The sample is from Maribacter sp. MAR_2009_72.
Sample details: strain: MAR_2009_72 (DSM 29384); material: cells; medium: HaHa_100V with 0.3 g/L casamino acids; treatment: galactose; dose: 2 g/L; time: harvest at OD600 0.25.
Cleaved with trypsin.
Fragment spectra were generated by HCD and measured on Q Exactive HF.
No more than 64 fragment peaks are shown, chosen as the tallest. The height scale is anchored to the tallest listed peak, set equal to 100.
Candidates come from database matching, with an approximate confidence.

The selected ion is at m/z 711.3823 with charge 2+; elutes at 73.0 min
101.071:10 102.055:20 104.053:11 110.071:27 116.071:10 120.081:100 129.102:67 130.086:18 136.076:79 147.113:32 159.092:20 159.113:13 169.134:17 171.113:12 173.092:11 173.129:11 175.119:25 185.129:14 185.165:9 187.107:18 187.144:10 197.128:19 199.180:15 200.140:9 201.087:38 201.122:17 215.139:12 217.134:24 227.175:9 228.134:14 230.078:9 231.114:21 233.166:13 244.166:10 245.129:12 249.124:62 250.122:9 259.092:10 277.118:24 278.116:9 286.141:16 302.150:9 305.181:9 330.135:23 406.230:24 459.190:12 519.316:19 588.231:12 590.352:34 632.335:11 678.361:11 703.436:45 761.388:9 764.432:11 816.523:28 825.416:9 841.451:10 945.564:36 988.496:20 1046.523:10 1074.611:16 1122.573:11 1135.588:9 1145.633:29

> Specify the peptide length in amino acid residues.
The peptide has 13 residues.

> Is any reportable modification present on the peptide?
No, none to report.

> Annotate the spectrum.
y(1) 147.113, y(3) 305.181, y(4) 406.230, y(5) 519.316, y(6) 590.352, y(7) 703.436, y(8) 816.523, y(9) 945.564, y(10) 1074.611, y(11) 1145.633, b(2) 277.118, y(1)-H2O 129.102, y(1)-NH3 130.086, b(4)-H2O 459.190, b(5)-H2O 588.231, a(1) 102.055, a(2) 249.124, int. AE-CO 173.092, int. IA 185.129, int. LT-CO 187.144, int. LT-H2O 197.128, int. II-CO 199.180, int. AE 201.087, int. LT 215.139, int. II 227.175, int. EE 259.092, imm F 120.081

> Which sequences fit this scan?
EFAEEIIALTGTK
Reliability: secure, 99%

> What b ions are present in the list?
b2.

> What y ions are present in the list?
y1, y3, y4, y5, y6, y7, y8, y9, y10 and y11.